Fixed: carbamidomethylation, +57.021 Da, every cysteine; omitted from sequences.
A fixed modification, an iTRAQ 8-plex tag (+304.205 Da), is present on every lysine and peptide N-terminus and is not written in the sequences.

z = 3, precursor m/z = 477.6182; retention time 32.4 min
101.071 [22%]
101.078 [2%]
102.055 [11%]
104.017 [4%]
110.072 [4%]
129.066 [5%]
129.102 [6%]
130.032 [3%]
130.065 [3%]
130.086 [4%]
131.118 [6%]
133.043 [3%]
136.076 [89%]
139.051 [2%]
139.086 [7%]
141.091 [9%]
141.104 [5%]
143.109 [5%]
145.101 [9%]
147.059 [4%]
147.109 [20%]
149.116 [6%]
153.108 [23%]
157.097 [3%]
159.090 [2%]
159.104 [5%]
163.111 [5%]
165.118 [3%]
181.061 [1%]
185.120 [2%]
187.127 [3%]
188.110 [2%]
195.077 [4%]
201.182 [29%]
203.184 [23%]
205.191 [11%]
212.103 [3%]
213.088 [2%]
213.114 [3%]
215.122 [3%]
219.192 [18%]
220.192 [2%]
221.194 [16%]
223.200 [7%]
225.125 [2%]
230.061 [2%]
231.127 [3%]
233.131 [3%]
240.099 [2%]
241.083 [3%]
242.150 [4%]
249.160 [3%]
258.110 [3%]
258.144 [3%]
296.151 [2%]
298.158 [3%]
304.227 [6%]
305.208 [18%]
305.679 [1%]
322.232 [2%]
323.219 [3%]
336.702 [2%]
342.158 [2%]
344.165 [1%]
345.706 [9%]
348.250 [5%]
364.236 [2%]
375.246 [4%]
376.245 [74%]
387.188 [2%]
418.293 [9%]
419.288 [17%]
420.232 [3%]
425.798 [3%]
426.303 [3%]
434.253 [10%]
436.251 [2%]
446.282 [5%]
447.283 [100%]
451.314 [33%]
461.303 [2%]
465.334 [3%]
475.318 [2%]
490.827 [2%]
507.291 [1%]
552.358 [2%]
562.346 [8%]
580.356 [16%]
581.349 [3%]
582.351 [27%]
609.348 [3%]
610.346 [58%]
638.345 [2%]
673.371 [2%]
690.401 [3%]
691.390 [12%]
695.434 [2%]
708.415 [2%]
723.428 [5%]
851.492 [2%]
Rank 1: AAYLQEK (0.98)
Chemical formula: C51[13C]14H107N15[15N]2O18 | Observed mass: 1429.833 Da
Matched peaks: 451.314 = y1, 580.356 = y2, 708.415 = y3, 376.245 = b1, 447.283 = b2, 610.346 = b3, 723.428 = b4, 851.492 = b5, 562.346 = y2-H2O, 690.401 = y3-H2O, 691.390 = y3-NH3, 345.706 = y3-H2O^2, 348.250 = a1, 419.288 = a2, 582.351 = a3, 695.434 = a4, 242.150 = internal LQ, 101.071 = Q immonium, 102.055 = E immonium, 136.076 = Y immonium, 305.208 = intact tag

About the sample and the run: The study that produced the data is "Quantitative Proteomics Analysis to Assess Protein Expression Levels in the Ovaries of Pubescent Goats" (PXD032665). Sample source (organism): Capra hircus. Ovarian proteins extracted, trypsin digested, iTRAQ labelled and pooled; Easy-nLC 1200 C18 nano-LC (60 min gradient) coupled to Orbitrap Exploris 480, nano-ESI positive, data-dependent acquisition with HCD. Conditions of this sample: strain: Anhui white goat; material: ovary; itraq mix: prepubertal and pubertal ovaries. The digest was prepared with trypsin.